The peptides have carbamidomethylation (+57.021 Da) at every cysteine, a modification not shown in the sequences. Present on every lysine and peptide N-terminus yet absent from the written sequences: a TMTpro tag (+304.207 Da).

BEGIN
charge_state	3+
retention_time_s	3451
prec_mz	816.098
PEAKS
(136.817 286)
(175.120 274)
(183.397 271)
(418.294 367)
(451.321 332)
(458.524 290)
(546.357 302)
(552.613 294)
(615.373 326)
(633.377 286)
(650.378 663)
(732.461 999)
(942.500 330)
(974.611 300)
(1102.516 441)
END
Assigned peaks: b4 = 732.461; y5 = 650.378; y8 = 1102.516; b1 = 418.294; b3-H2O = 615.373; b2 = 546.357; y1 = 175.120
What it could be:
#1 LQSVLEEIQCYEPQLHR 90%
Calculated mass: 2445.2647 Da
Bonds covered: 6 of 16
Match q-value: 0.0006
From protein: Nesprin-1 (Syne1, Q6ZWR6)
Taxon: Mus musculus
Neutral mass: 2445.272 Da
Stretches of unproven order: S3-V4, L5-Q9, C10-E12, P13-H16

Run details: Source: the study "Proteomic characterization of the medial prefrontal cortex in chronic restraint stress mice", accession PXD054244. The sample was sourced from Mus musculus. Proteolysis: trypsin. Tandem mass spectra were obtained on Orbitrap Fusion Lumos.